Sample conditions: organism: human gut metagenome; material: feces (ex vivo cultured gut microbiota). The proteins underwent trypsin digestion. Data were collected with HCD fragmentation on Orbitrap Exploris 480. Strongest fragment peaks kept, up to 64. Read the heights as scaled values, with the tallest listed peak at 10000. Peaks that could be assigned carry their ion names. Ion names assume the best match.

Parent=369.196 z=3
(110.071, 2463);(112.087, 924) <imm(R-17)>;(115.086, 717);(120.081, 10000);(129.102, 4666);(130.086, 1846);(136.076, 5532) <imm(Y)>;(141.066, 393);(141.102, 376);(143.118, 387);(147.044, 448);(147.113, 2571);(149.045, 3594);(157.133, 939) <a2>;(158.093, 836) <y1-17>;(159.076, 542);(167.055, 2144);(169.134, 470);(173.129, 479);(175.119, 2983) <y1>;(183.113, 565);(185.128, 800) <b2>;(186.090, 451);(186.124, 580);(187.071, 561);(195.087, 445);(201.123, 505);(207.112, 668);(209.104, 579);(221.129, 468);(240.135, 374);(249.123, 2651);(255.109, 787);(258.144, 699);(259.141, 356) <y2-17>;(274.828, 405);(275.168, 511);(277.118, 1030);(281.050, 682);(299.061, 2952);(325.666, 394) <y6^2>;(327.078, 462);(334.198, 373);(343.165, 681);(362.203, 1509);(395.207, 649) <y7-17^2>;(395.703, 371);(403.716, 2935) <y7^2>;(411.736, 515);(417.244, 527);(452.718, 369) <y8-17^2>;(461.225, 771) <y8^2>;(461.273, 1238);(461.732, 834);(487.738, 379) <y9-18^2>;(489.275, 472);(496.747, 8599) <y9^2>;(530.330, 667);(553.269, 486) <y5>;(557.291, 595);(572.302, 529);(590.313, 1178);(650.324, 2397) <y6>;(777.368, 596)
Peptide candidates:
- IADRPGGYTR - 0.99
Mods: none; Chemical formula: C47H76N16O15; Calculated mass: 1104.5676 Da; Residues whose order the peaks leave open: G6-T9